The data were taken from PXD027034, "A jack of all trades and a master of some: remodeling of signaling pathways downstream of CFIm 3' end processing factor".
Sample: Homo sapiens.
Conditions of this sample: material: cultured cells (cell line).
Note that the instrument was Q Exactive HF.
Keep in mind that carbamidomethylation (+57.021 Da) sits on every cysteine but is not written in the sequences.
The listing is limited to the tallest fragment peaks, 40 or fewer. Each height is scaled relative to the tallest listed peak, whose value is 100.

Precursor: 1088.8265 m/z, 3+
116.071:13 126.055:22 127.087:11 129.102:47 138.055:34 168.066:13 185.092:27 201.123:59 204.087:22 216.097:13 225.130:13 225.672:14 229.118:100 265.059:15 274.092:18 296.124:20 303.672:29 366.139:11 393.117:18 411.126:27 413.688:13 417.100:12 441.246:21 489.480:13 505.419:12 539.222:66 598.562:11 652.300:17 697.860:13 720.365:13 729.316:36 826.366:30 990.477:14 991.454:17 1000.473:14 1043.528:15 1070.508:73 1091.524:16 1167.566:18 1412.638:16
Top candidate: not identified